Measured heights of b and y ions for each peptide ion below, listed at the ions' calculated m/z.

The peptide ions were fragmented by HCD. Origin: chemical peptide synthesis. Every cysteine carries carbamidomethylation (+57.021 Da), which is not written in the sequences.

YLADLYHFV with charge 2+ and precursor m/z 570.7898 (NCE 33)
265.155 7 y2
277.155 56 b2
348.192 4 b3
402.214 76 y3
463.219 8 b4
565.277 16 y4
576.303 3 b5
678.361 16 y5
793.388 22 y6
864.425 100 y7
977.509 20 y8

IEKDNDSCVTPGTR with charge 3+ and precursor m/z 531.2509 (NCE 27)
175.119 11 y1
215.624 19 y4^2
243.134 11 b2
266.148 14 y5^2
395.697 7 y7^2
401.682 5 b7^2
430.241 100 y4
481.698 9 b8^2
581.756 21 b10^2
600.299 6 b5
630.357 30 y6
675.309 28 y12^2
739.831 17 y13^2
790.388 12 y7
802.358 6 b7
962.388 17 b8
1061.457 7 b9

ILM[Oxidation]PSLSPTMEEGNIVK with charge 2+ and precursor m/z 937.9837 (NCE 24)
147.113 3 y1
227.175 12 b2
246.181 2 y2
374.211 41 b3
530.330 3 y5
659.372 2 y6
671.380 7 b6
751.382 35 y14^2
758.412 7 b7
824.900 50 y15^2
1117.556 32 y10
1204.588 29 y11
1317.672 5 y12
1404.704 5 y13
1501.757 100 y14
1648.792 3 y15

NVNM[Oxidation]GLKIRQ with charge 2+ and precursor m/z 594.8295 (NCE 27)
147.076 80 y1
214.119 33 b2
303.178 25 y2
328.162 12 b3
416.262 23 y3
431.252 7 y7^2
475.197 8 b4
488.274 100 y8^2
521.795 74 b9^2
532.218 3 b5
537.808 25 y9^2
544.357 24 y4
645.302 7 b6
657.441 6 y5
714.462 34 y6
773.397 2 b7
861.497 13 y7
886.482 7 b8
975.540 41 y8

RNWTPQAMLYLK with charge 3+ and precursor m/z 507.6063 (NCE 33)
147.113 22 y1
229.119 4 b3^2
260.197 17 y2
271.151 19 b2
279.643 7 b4^2
328.169 5 b5^2
334.196 2 y5^2
392.198 2 b6^2
423.260 20 y3
427.717 6 b7^2
433.744 1 y7^2
457.231 29 b3
482.270 26 y8^2
536.344 19 y4
558.278 100 b4
667.385 20 y5
738.422 46 y6
783.390 10 b6
854.427 7 b7
866.480 11 y7
963.533 25 y8
985.467 2 b8
1098.551 1 b9

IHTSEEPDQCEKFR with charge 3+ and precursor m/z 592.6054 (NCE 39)
175.119 67 y1
251.150 100 b2
322.187 25 y2
352.198 20 b3
434.211 10 y6^2
450.282 28 y3
491.724 9 y7^2
540.251 54 y8^2
568.273 6 b5
579.325 26 y4
697.315 16 b6
739.356 42 y5
867.414 35 y6
982.441 23 y7
1079.494 59 y8

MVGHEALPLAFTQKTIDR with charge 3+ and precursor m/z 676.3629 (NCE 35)
175.119 100 y1
231.116 11 b2
288.138 5 b3
290.146 10 y2
369.684 4 b7^2
403.230 10 y3
418.210 33 b8^2
425.197 11 b4
431.243 14 y7^2
474.752 4 b9^2
504.278 53 y4
504.777 17 y8^2
510.271 5 b10^2
540.296 15 y9^2
554.239 13 b5
596.838 7 y10^2
625.276 33 b6
632.373 50 y5
645.364 72 y11^2
701.906 9 y12^2
738.360 83 b7
760.431 39 y6
801.946 9 y14^2
835.413 6 b8
861.479 51 y7
870.476 9 y15^2
948.497 12 b9
948.521 12 y17^2
1008.547 38 y8
1019.534 17 b10
1079.584 38 y9
1192.668 11 y10
1289.721 33 y11